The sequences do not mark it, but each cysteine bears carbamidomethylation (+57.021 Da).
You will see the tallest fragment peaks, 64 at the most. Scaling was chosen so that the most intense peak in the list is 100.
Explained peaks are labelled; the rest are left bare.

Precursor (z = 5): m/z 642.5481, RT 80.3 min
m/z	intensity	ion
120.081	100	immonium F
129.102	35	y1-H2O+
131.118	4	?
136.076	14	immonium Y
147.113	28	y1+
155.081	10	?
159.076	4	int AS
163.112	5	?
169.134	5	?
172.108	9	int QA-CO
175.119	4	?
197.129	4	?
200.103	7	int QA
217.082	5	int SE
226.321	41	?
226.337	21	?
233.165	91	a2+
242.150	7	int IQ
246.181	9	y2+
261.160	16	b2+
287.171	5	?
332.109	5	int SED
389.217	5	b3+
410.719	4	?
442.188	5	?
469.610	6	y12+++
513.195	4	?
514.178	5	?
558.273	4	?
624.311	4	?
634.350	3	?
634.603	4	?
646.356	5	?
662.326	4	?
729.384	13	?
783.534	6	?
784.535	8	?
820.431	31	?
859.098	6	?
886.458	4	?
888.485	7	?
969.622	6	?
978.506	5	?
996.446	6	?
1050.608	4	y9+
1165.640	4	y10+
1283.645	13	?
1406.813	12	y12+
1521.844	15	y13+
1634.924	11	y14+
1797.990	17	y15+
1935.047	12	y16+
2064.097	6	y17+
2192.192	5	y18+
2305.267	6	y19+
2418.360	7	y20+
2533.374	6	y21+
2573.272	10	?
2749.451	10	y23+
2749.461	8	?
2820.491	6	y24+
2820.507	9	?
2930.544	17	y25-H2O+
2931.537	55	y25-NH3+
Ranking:
1) FIQASEDLLKEHYIDLKDRPFFSGLVK 99%
Precursor error: +2.3 ppm; Intensity explained: 66%; Protein: Nucleoside diphosphate kinase A (Nme1, Q05982); Protein positions: 40-66; Organism: Rattus norvegicus; Observed mass: 3207.704 Da

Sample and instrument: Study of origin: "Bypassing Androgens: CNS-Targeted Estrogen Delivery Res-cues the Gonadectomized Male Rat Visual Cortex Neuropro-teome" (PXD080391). The sample was taken from Rattus norvegicus. Sample conditions: strain: Brown Norway; material: visual cortex; treatment: orchiectomy. The digesting enzyme was trypsin. Spectrometer: Orbitrap Exploris 480.